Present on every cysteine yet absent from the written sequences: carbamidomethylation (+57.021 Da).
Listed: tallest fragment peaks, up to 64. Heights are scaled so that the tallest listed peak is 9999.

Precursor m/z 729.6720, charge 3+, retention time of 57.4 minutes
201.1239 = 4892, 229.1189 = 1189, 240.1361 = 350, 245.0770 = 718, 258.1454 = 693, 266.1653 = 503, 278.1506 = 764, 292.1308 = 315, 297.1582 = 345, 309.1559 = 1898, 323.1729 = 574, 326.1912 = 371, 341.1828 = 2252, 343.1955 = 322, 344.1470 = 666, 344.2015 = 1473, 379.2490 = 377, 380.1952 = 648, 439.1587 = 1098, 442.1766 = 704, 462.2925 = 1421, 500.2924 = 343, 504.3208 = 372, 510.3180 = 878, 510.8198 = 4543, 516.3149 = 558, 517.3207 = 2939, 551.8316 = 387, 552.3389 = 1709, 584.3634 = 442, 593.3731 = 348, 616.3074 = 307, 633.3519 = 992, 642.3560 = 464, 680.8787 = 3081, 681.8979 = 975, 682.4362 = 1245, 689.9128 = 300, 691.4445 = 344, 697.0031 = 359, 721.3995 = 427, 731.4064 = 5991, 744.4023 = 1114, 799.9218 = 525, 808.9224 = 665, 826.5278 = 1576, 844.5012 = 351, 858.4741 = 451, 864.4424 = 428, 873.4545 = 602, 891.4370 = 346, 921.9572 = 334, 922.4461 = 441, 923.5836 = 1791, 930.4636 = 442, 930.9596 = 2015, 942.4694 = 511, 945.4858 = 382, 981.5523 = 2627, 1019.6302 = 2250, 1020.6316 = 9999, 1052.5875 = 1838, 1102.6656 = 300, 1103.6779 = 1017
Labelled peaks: 266.1653 = y2 +DK(+4.03), 379.2490 = y3 +L, 721.3995 = y6 +ENV, 858.4741 = y7 +H, 922.4461 = y15^2, 229.1189 = b2 +DL, 344.1470 = b3 +D, 744.4023 = y13-98^2, 808.9224 = y14-98^2, 873.4545 = y15-98^2, 930.9596 = y16-98^2, 201.1239 = a2, 697.0031 = prec-98^3
Ranking:
  DLDEEGS(+79.97)EK(+4.03)ELHENVLDK(+4.03) (0.90)
Mods: phosphorylation on S7, a SILAC label on K9 and a SILAC label on K18; Calculated monoisotopic mass: 2185.9868 Da; Mass error: +3.4 ppm; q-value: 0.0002; From protein: 17S U2 SnRNP complex component HTATSF1 (HTATSF1, O43719); Organism: Homo sapiens

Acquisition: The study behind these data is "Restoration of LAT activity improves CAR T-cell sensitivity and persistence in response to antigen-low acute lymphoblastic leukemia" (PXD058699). Organism(s): Homo sapiens. Experimental condition: strain: Jurkat (CD22BBz CAR clone) co-incubated with NALM6; material: cells; time: 15 min co-incubation; extract: phosphopeptides (TiO2 and Fe-NTA enrichment); fraction: high pH fraction 11. The proteins had been digested by trypsin. MS instrument: Q Exactive HF-X | fragmentation: HCD.